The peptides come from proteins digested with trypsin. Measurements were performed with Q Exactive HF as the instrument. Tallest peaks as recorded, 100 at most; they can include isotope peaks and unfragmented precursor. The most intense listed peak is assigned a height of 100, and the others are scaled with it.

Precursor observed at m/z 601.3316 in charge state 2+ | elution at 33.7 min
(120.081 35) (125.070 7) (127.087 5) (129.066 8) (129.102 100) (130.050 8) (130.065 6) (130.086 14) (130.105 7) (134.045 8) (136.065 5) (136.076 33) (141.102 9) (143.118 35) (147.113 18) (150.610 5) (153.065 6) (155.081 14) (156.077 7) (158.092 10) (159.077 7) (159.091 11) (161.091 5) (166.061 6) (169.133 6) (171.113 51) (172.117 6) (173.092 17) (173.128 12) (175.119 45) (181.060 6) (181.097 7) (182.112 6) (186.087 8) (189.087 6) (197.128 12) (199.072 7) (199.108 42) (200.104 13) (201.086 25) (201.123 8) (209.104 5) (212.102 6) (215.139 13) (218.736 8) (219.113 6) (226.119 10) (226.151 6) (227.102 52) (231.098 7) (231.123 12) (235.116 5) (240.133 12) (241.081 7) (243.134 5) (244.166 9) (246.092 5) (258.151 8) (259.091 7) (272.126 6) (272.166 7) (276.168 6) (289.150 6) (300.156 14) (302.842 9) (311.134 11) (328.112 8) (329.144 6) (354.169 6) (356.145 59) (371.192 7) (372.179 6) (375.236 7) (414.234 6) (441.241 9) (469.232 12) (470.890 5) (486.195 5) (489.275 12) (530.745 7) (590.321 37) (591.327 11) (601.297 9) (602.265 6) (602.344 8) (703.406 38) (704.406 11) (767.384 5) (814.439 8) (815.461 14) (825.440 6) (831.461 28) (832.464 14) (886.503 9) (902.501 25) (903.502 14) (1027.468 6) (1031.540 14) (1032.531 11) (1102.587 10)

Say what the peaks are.
- y1 +R, 175.119
- y2 +T, 276.168
- y3 +V, 375.236
- y4 +N, 489.275
- y5 +T, 590.321
- y6 +L, 703.406
- y7 +Q, 831.461
- y8 +A, 902.501
- y9 +E, 1031.540
- y10 +A, 1102.587
- b2 +VA, 171.113
- b3 +E, 300.156
- b4 +A, 371.192
- y1-NH3, 158.092
- y2-H2O, 258.151
- y7-NH3, 814.439
- a2, 143.118
- int(EAQ-H2O), 311.134
- int(EAQ), 329.144
- int(AQLT), 414.234
- b2 13C, 172.117
- y5 13C, 591.327
- y6 13C, 704.406
- y7 13C, 832.464
- y8 13C, 903.502

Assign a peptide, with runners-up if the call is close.
VAEAQLTNVTR
Probability: 0.99
Alternatives: none close

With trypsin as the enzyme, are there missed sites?
Missed cleavages: none.

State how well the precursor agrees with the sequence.
Taking 601.3304 as the calculated m/z, the error equals +2.0 ppm.

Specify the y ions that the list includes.
y1, y2, y3, y4, y5, y6, y7, y8, y9 and y10.